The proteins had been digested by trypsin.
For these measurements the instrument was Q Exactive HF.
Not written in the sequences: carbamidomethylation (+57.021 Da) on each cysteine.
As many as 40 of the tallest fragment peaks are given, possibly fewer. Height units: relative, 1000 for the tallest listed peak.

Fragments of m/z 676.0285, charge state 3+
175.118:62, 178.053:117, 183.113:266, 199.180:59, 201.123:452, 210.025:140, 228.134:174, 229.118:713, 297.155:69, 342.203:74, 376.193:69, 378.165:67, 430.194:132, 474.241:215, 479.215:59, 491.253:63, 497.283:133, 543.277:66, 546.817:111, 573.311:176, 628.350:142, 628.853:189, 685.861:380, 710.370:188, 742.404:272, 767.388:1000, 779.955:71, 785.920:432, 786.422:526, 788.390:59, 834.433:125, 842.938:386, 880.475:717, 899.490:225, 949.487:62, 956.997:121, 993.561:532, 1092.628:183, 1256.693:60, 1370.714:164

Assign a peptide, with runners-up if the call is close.
LDLNSLDYVILGHVNANR - high

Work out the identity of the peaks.
y1 at 175.12; y4 at 474.24; y5 at 573.31; y6 at 710.37; y7 at 767.39; y8 at 880.48; y9 at 993.56; y9++ at 497.28; y10 at 1092.63; y10++ at 546.82; y11++ at 628.35; y12 at 1370.71; y12++ at 685.86; y13++ at 742.40; y14++ at 785.92; y15++ at 842.94; y16++ at 899.49; y17++ at 957.00; b2 at 229.12; b3 at 342.20; b5 at 543.28; y15-NH3++ at 834.43; a2 at 201.12; int LN at 228.13; int DYV at 378.17; int DLNS at 430.19; int SLDY at 479.22; int LDYV at 491.25; y11++ 13C at 628.85; y14++ 13C at 786.42

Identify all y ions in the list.
y1, y4, y5, y6, y7, y8, y9, y10, y11, y12, y13, y14, y15, y16 and y17.

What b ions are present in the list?
b2, b3 and b5.

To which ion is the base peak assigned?
m/z 767.388 represents y7, namely the last 7 residues (GHVNANR), charge 1+.

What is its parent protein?
Putative diflavin flavoprotein A 3 (dfa3, P74373), residues 96 to 113.